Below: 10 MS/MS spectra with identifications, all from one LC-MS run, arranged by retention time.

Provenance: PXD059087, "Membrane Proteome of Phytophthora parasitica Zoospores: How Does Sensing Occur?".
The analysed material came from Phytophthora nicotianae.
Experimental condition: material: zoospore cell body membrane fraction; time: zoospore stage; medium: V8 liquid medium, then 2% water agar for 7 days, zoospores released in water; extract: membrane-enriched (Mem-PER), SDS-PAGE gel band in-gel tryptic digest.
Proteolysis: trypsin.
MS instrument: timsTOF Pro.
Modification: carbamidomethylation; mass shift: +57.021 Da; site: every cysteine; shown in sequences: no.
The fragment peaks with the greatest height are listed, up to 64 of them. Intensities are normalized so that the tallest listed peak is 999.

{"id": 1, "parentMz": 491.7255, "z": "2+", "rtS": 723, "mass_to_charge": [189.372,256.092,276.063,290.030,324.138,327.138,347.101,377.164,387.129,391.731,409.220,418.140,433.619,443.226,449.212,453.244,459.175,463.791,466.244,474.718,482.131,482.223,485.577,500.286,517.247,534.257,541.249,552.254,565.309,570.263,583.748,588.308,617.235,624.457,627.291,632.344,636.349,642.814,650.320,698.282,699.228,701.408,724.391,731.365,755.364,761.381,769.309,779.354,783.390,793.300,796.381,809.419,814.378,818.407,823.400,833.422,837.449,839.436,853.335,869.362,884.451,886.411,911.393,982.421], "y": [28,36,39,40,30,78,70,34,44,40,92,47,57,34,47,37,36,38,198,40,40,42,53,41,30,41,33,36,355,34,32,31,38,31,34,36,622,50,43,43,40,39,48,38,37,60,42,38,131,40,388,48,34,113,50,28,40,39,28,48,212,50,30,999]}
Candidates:
#1 ADCAVGSFR | 99%
Molecular formula: C40H63N13O14S | Observed mass: 981.436 Da
Labelled peaks:
  636.349 y6
  796.381 y7
  565.309 y5
  466.244 y4
  409.220 y3
  347.101 b3
  418.140 b4
  449.212 y4-NH3
  779.354 y7-NH3
  911.393 y8

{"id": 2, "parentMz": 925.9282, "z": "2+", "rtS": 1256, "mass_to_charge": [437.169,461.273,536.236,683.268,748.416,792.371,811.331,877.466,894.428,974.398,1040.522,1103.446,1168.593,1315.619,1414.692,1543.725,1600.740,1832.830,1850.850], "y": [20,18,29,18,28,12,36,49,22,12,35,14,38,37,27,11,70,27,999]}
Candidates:
#1 SYGEVM[Oxidation]QYETSVQVSK | 99%
Molecular formula: C79H123N19O30S | Observed mass: 1849.842 Da
Labelled peaks:
  1850.850 parent
  1600.740 y14
  877.466 y8
  1168.593 y10
  1315.619 y11
  811.331 b7
  1040.522 y9
  536.236 b5
  748.416 y7
  1414.692 y12
  437.169 b4
  683.268 b6
  461.273 y4
  1103.446 b9
  792.371 y14-NH3++
  974.398 b8
  1543.725 y13

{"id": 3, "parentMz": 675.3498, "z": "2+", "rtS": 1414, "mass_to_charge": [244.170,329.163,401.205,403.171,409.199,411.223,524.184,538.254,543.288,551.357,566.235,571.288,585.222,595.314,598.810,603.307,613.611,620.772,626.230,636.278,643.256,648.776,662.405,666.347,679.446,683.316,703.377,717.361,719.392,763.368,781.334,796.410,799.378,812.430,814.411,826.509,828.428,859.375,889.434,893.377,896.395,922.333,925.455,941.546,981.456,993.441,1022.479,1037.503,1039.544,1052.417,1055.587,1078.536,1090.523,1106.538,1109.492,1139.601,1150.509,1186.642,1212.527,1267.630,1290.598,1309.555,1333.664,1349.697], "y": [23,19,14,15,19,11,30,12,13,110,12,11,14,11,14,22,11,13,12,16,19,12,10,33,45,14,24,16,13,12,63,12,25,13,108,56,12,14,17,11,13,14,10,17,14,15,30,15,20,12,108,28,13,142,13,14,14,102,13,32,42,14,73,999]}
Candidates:
#1 YMNDFKPPIPK | 99%
Molecular formula: C64H96N14O16S | Observed mass: 1348.685 Da
Labelled peaks:
  1349.697 parent
  1106.538 b9
  551.357 y5
  1055.587 y9
  1186.642 y10
  781.334 b6-H2O
  826.509 y7
  679.446 y6
  666.347 parent-H2O++
  524.184 b4
  1078.536 a9
  244.170 y2
  941.546 y8
  993.441 b8
  896.395 b7

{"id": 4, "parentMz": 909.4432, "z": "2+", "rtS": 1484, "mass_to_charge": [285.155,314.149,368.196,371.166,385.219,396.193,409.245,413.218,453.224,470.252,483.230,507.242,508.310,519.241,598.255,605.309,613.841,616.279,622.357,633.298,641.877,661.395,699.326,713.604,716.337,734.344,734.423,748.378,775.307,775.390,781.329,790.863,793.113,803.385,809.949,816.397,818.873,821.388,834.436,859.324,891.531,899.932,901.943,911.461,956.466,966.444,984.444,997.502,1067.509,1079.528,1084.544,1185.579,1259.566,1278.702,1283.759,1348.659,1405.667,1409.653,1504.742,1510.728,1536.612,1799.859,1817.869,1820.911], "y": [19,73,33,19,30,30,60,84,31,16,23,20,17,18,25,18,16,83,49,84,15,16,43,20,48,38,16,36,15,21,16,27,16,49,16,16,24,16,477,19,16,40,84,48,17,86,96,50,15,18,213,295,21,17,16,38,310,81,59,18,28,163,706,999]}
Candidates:
#1 GANAVGYTSYPDNVVYK | 99%
Molecular formula: C82H120N20O27 | Observed mass: 1816.872 Da
Labelled peaks:
  1817.869 parent
  834.436 y7
  1405.667 y12
  1185.579 y10
  1084.544 y9
  984.444 b10
  966.444 b10-H2O
  413.218 b5
  633.298 b7
  616.279 b7-NH3
  1409.653 b14
  314.149 b4
  409.245 y3
  1504.742 y13
  997.502 y8
  622.357 y5
  716.337 b8-H2O
  734.344 b8
  1348.659 y11
  385.219 a5
  396.193 b5-NH3
  285.155 int NAV
  605.309 a7
  508.310 y4
  821.388 b9
  1067.509 y9-NH3

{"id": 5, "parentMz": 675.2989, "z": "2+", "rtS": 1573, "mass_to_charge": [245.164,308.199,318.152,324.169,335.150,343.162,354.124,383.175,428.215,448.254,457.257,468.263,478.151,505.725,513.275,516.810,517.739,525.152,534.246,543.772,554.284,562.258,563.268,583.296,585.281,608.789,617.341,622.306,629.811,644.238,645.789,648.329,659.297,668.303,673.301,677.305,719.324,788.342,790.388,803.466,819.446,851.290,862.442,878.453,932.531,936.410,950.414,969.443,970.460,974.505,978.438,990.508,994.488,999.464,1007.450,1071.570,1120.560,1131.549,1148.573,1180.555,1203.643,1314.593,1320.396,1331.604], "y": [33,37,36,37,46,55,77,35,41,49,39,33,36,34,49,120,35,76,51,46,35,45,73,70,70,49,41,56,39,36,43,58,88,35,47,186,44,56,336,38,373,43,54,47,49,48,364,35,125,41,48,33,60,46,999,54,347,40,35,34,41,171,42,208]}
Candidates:
#1 DGGLGCINDLCR | 99%
Molecular formula: C52H88N18O20S2 | Observed mass: 1348.583 Da
Labelled peaks:
  1007.450 y8
  950.414 y7
  790.388 y6
  677.305 y5
  659.297 y5-H2O
  563.268 y4
  343.162 b4
  608.789 y11-H2O++
  673.301 b7
  335.150 y2

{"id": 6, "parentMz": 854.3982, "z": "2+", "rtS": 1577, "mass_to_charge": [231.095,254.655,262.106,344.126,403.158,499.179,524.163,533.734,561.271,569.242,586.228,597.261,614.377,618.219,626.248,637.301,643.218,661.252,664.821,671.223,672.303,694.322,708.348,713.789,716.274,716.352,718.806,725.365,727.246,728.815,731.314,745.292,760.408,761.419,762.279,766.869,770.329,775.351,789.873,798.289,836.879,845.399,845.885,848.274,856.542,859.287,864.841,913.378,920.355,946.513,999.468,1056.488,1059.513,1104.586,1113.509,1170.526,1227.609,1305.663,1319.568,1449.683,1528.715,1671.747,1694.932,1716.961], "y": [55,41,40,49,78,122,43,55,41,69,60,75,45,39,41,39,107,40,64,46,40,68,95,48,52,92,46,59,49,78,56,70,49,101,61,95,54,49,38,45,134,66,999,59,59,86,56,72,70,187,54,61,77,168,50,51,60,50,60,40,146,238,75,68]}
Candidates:
#1 EESGNSGTSVEEILEK | 99%
Molecular formula: C69H114N18O32 | Observed mass: 1706.782 Da
Labelled peaks:
  845.885 parent-NH3++
  946.513 y8
  1104.586 y10
  499.179 b5-H2O
  716.352 y14-H2O++
  845.399 parent-H2O++
  762.279 b8
  1319.568 b13
  725.365 y14++
  231.095 a2
  1305.663 y12
  760.408 y6
  1449.683 y14
  661.252 b7
  789.873 y15++

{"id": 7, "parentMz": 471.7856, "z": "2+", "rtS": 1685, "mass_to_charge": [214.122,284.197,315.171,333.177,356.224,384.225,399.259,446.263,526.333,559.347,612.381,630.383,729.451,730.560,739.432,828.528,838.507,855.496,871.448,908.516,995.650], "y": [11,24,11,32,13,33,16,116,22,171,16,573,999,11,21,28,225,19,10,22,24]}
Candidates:
#1 NVVALLEGK | 99%
Molecular formula: C42H75N11O13 | Observed mass: 941.557 Da
Labelled peaks:
  729.451 y7
  630.383 y6
  559.347 y5
  446.263 y4
  384.225 b4
  333.177 y3
  828.528 y8
  284.197 int VAL
  739.432 b7
  612.381 y6-H2O
  356.224 y7-H2O++
  214.122 b2
  315.171 y3-H2O

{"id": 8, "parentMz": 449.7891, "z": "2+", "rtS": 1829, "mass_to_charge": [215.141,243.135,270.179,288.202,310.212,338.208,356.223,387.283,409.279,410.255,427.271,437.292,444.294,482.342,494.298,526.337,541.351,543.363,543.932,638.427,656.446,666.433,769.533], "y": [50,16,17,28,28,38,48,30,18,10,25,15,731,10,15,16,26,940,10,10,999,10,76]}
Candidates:
#1 ELLVGVLR | 99%
Molecular formula: C41H75N11O11 | Observed mass: 897.564 Da
Labelled peaks:
  656.446 y6
  543.363 y5
  444.294 y4
  769.533 y7
  215.141 a2
  356.223 b3
  338.208 b3-H2O
  288.202 y2
  427.271 y4-NH3
  526.337 y5-NH3
  243.135 b2
  494.298 b5-H2O

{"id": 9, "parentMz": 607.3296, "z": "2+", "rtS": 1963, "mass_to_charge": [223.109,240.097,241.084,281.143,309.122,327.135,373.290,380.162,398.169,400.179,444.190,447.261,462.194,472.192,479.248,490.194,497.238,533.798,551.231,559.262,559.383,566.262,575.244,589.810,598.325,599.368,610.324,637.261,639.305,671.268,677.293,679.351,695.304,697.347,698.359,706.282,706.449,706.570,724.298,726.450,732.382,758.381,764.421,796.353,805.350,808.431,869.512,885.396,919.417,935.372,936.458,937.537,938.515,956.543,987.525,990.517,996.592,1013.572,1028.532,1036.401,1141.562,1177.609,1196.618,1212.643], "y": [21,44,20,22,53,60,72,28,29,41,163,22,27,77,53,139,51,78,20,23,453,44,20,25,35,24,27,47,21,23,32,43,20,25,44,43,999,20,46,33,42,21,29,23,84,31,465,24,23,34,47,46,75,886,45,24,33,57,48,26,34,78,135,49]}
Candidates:
#1 EQSYFSVLIK | 90%
Molecular formula: C57H88N12O17 | Observed mass: 1212.645 Da
Labelled peaks:
  706.449 y6
  956.543 y8
  869.512 y7
  559.383 y5
  490.194 b4-H2O
  533.798 y9-H2O++
  327.135 b3-H2O
  497.238 int YFSV
  637.261 b5-H2O
  936.458 b8-H2O
  724.298 b6-H2O
  240.097 b2-H2O
  598.325 parent-H2O++
  398.169 int SYF
  380.162 int SYF-H2O
  447.261 int FSVL
  241.084 b2-NH3

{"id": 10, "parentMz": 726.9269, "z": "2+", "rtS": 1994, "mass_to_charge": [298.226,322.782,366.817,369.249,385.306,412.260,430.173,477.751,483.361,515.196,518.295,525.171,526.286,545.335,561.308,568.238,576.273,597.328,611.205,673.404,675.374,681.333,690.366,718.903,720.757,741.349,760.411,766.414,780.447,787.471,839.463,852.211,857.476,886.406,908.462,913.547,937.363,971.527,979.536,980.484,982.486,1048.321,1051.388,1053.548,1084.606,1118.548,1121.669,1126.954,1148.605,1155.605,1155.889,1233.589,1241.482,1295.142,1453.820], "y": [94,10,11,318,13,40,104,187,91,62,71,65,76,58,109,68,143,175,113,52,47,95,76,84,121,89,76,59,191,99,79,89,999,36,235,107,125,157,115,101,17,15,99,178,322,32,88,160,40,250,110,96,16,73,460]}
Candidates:
#1 ALLAINPSIDIANK | 90%
Molecular formula: C65H113N17O20 | Observed mass: 1451.839 Da
Labelled peaks:
  857.476 y8
  1084.606 y10
  369.249 b4
  780.447 b8
  477.751 y9-NH3++
  597.328 int PSIDIA
  971.527 y9
  1121.669 b11
  839.463 y8-H2O
  760.411 y7
  526.286 int PSIDI
  412.260 int LAIN